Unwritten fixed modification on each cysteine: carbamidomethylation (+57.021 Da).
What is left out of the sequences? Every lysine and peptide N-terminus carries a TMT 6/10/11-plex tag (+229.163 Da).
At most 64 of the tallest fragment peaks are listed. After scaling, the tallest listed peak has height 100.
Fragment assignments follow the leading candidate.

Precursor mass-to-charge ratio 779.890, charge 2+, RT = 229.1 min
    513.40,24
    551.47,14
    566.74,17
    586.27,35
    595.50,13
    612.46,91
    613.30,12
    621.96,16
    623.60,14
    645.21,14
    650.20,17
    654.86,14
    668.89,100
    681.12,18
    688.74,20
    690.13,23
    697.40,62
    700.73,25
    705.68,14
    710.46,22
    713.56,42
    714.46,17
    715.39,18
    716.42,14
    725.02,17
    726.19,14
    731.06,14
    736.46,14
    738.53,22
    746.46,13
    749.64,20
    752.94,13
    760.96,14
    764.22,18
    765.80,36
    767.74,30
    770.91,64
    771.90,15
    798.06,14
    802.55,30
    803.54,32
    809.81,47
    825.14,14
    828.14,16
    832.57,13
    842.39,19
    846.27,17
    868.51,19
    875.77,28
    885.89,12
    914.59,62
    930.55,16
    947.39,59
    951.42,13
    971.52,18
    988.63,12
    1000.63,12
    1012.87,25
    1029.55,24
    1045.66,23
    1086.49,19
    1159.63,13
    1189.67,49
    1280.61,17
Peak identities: 612.46 is b4, 770.91 is prec-H2O²⁺, 947.39 is y9, 1189.67 is b10, 713.56 is b5, 513.40 is b3, 1045.66 is b8, 846.27 is y8, 714.46 is b5 M+1, 930.55 is b7, 1159.63 is y11, 613.30 is b4 M+1
First choice: AVLVTGCDSGFGF (almost certain)
Formula: C67[13C]4H108N15[15N]O21S; Theoretical neutral mass: 1557.7700 Da; Explained intensity: 27%; Bond coverage: 7 of 12; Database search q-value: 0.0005; Source protein: D-beta-hydroxybutyrate dehydrogenase, mitochondrial (Bdh1, P29147); Residues: 57-69; Measured neutral mass: 1557.765 Da; Termini: one end was not made by the enzyme; Residues whose order the peaks leave open: A1-V2, G6-C7, S9-G10, F11-F13

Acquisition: Origin (species): Rattus norvegicus. Experimental condition: strain: Han Wistar (RjHan:WI); time: 12 weeks on diet; diet: CDAA and CSAA animals mixed in one TMT plex. Peptides were produced with trypsin as the protease. Measured on Orbitrap Fusion Lumos (CID). Expect fragment mass errors of up to 0.5 m/z.